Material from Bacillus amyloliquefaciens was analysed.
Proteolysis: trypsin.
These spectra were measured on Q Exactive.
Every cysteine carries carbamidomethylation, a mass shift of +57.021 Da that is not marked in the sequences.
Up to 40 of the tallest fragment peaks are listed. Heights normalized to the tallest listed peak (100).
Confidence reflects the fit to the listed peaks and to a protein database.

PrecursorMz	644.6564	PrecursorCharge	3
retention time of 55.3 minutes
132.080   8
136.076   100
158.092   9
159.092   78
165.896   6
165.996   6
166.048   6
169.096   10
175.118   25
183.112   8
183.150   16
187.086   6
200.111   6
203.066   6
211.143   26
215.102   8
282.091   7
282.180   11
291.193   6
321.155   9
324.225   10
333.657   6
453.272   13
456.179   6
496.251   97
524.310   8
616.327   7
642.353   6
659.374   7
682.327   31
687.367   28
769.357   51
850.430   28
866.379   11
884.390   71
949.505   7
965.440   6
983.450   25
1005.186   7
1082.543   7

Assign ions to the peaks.
y1 +R = 175.118 | y4 +GTY = 496.251 | y5 +W = 682.327 | y6 +S = 769.357 | y7 +D = 884.390 | y8 +V = 983.450 | b2 +AP = 169.096 | b3 +L = 282.180 | b5 +IE = 524.310 | b6 +Y = 687.367 | b7 +Y = 850.430 | b8 +V = 949.505 | y1-NH3 = 158.092 | y2-NH3 = 321.155 | y7-H2O = 866.379 | y8-H2O = 965.440 | a6 = 659.374 | int(PL-CO) = 183.150 | int(DS) = 203.066 | int(PL) = 211.143 | int(VD) = 215.102 | int(PLI) = 324.225 | int(PLIE) = 453.272 | int(PLIEY) = 616.327 | Y immonium = 136.076 | W immonium = 159.092

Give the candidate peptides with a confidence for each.
APLIEYYVVDSWGTYR, near certain, 99%

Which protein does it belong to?
Endo-1,4-beta-xylanase (xynA, E0YL13), residues 102 to 117.

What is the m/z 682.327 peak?
The ion observed at m/z 682.327 is y5. It represents the last 5 residues (WGTYR), charge 1+.

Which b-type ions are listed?
b2, b3, b5, b6, b7 and b8.

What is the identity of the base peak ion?
The peak at m/z 136.076 is assigned to Y immonium, which represents the immonium ion of tyrosine.